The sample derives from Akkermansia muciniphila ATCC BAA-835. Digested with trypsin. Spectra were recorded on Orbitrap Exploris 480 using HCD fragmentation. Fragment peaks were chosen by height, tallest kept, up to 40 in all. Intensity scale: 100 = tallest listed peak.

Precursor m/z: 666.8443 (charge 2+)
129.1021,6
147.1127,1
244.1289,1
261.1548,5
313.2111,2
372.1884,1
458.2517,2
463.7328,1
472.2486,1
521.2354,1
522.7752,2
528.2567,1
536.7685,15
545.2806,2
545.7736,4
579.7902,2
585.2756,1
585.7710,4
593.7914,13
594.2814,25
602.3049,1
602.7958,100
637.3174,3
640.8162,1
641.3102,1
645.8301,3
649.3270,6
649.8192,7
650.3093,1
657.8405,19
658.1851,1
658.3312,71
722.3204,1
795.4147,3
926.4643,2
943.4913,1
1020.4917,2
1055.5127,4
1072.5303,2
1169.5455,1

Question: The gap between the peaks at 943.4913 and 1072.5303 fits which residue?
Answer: It works out to 129.0390, which fits glutamate (E) (residue mass 129.0426).

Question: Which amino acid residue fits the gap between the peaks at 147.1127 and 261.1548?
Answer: Spacing 114.0421 -> asparagine (N), residue mass 114.0429.

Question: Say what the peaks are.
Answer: 658.3312 prec-NH3²⁺, 657.8405 prec-H2O²⁺, 536.7685 b9²⁺, 593.7914 b10²⁺, 129.1021 y1-H2O, 261.1548 y2, 1055.5127 b9-NH3, 795.4147 b7-NH3, 926.4643 b8-NH3, 313.2111 b2, 1020.4917 y9, 1072.5303 b9, 579.7902 y10-H2O²⁺, 372.1884 y3-H2O, 472.2486 b8²⁺, 521.2354 y4, 585.2756 b10-NH3²⁺, 1169.5455 b10-NH3, 943.4913 b8, 244.1289 y2-NH3, 722.3204 y6, 463.7328 b8-NH3²⁺, 147.1127 y1, 528.2567 b9-NH3²⁺

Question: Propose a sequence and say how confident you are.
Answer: RRGQISNMENK (0.99)

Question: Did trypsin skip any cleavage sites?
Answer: Count: 2. Location: after R1 and R2.

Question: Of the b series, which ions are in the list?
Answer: b2, b8, b9 and b10.

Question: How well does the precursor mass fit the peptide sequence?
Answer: Referenced to the computed m/z of 666.8437, the error is +0.9 ppm.